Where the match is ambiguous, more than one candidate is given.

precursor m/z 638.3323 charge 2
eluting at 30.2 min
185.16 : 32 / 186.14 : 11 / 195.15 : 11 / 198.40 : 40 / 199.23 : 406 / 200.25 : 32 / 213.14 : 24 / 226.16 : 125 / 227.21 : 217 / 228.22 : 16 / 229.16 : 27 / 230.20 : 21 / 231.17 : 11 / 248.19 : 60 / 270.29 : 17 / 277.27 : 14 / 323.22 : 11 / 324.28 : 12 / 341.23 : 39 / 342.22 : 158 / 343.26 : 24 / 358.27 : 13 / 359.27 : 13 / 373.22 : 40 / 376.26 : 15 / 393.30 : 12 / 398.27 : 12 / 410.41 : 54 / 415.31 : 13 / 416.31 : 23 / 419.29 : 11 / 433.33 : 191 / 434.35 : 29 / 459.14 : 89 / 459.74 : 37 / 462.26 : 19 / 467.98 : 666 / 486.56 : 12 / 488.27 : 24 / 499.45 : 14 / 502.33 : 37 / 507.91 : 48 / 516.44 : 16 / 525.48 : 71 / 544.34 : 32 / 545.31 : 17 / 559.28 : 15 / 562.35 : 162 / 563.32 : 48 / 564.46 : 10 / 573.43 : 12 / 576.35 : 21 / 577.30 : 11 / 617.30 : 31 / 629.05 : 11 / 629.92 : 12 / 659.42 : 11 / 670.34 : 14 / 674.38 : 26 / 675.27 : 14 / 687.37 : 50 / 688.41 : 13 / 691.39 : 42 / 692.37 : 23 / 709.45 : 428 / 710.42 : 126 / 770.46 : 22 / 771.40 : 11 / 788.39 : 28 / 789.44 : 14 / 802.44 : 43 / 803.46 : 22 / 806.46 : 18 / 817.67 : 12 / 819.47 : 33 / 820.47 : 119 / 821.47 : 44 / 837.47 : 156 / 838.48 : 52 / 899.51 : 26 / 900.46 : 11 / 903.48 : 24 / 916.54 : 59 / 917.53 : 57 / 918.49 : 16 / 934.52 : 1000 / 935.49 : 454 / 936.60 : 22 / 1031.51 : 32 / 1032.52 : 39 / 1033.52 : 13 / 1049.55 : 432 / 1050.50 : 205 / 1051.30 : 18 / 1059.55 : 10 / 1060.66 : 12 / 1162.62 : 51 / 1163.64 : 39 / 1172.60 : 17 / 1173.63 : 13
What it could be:
#1 LLDPQFEGQTK [99%]
Modified residues: none
Elemental formula: C57H90N14O19
Calculated mass: 1274.6507 Da
Cleavages seen: 8 of 10
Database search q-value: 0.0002
Neutral mass: 1274.650 Da
Explained peaks: a2 at 199.23; b2 at 227.21; y2 at 248.19; b3 at 342.22; y4-NH3 at 416.31; y4 at 433.33; y4 isotope at 434.35; y8²⁺ at 467.98; y9²⁺ at 525.48; y5-H2O at 544.34; y5 at 562.35; y5 isotope at 563.32; y6-H2O at 691.39; y6 at 709.45; y6 isotope at 710.42; y7-H2O at 819.47; y7-NH3 at 820.47; y7-NH3 isotope at 821.47; y7 at 837.47; y7 isotope at 838.48; y8-H2O at 916.54; y8 at 934.52; y8 isotope at 935.49; y9-H2O at 1031.51; y9-NH3 at 1032.52; y9-NH3 isotope at 1033.52; y9 at 1049.55; y9 isotope at 1050.50; y10 at 1162.62; y10 isotope at 1163.64

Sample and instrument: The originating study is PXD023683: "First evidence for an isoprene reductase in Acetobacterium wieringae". Sample details: organism: enrichment culture (Acetobacterium wieringae and Comamonas sp.); material: cells; medium: H2/bicarbonate minimal medium; treatment: isoprene; time: 10 days. Proteins were subjected to digestion with trypsin. Fragmentation: HCD; instrument: Orbitrap Fusion Lumos. The fragment scans are low resolution (about ±0.5 m/z).